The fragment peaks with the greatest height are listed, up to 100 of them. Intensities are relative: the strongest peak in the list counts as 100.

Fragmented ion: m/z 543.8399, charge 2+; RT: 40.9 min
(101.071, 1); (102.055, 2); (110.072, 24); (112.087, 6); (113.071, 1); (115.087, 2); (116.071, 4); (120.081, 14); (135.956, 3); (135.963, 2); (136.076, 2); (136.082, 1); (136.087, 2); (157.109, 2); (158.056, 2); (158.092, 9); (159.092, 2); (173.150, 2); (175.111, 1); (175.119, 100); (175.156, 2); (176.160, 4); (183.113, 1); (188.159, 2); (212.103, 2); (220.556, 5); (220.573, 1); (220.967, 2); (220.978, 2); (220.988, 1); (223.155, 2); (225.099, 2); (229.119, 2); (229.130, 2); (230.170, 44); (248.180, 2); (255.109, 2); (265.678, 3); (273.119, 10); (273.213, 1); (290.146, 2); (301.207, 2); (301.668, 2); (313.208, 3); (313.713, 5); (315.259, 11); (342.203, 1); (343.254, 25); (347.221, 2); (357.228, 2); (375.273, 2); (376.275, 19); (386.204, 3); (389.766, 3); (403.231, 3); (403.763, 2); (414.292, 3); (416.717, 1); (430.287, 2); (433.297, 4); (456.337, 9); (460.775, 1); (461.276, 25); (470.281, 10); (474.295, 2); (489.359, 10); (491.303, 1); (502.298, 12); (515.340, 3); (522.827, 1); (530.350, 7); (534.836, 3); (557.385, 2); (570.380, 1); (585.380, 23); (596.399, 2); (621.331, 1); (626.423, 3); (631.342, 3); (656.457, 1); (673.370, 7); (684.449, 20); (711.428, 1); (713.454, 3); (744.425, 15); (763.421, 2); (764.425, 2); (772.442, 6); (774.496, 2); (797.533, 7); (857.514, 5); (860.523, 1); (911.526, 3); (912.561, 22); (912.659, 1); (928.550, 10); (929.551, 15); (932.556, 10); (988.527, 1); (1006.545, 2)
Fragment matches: 175.119 = y1+ +R, 290.146 = y2+ +D, 403.231 = y3+ +L, 502.298 = y4+ +V, 631.342 = y5+ +E, 744.425 = y6+ +I, 343.254 = b1+ +[+229.1629]-I, 456.337 = b2+ +I, 585.380 = b3+ +E, 684.449 = b4+ +V, 797.533 = b5+ +L, 912.561 = b6+ +D, 157.109 = y1-H2O+, 158.092 = y1-NH3+, 273.119 = y2-NH3+, 386.204 = y3-NH3+, 315.259 = a1+, 557.385 = a3+, 656.457 = a4+, 534.836 = parent-H2O++, 229.119 = internal EV, 342.203 = internal IEV, 102.055 = imm E, 112.087 = imm R-NH3, 230.170 = whole tag
Proposed sequence: [+229.1629]-IIEVLDR
Est. probability: 99%
Formula: C46[13C]4H88N11[15N]O14 | Explained intensity: 54% | Bonds covered: 6 of 6 | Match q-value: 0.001 | Residues the ladder does not order: none

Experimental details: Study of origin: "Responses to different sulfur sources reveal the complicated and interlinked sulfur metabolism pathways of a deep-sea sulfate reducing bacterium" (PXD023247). The specimen is from Oceanidesulfovibrio marinus. Experimental condition: run type: fraction series; strain: CS1; material: cells. Proteolysis was carried out with trypsin. Instrument = Q Exactive Plus; fragmentation = HCD.